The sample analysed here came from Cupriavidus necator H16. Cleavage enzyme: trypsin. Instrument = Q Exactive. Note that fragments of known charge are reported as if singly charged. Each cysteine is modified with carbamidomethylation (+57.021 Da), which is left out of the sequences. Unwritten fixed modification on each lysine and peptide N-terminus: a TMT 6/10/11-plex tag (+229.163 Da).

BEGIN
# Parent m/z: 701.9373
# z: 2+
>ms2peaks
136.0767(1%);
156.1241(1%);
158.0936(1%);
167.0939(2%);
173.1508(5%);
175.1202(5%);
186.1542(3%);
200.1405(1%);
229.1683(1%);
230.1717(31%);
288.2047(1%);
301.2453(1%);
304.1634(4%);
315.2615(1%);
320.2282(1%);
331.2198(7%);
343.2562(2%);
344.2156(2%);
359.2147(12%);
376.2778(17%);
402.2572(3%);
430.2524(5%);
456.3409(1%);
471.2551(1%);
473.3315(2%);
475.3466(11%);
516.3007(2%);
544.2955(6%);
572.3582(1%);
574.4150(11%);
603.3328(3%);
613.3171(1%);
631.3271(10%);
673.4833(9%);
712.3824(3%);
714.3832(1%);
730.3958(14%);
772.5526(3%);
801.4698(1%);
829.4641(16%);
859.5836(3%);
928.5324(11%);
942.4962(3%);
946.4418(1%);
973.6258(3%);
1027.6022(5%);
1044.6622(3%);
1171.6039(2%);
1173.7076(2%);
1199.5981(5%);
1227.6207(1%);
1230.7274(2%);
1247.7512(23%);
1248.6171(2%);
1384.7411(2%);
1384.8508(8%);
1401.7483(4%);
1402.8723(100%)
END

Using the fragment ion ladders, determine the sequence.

Precursor m/z 701.9373 at 2+ works out to 1401.860 Da neutral mass.

y series, read from the C-terminus, beginning at water plus a proton (19.018):
y1 376.2778: +357.2600 = K(+229.16)
y2 475.3466: +99.0688 = V
y3 574.4150: +99.0684 = V
y4 673.4833: +99.0683 = V
y5 772.5526: +99.0693 = V
y6 859.5836: +87.0310 = S
y7 973.6258: +114.0422 = N
y8 1044.6622: +71.0364 = A
Remaining mass between the last y ion and MH+: 358.21 = E with the terminal +229.16

The b series goes from the N-terminus, and its starting value is a proton (1.007):
b1 359.2147: +358.2074 = E with the terminal +229.16
b2 430.2524: +71.0377 = A
b3 544.2955: +114.0431 = N
b4 631.3271: +87.0316 = S
b5 730.3958: +99.0687 = V
b6 829.4641: +99.0683 = V
b7 928.5324: +99.0683 = V
b8 1027.6022: +99.0698 = V
Final b -> MH+ less water: 357.25 = K(+229.16)

Result: EANSVVVVK, 1401.860 Da (calculated).

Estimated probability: 0.99
Fragment annotation:
230.1717 → cleaved tag
331.2198 → a1
359.2147 → b1
376.2778 → y1
402.2572 → a2
430.2524 → b2
475.3466 → y2
516.3007 → a3
544.2955 → b3
574.4150 → y3
603.3328 → a4
613.3171 → b4-H2O
631.3271 → b4
673.4833 → y4
712.3824 → b5-H2O
730.3958 → b5
772.5526 → y5
801.4698 → a6
829.4641 → b6
859.5836 → y6
928.5324 → b7
973.6258 → y7
1027.6022 → b8
1044.6622 → y8
1402.8723 → parent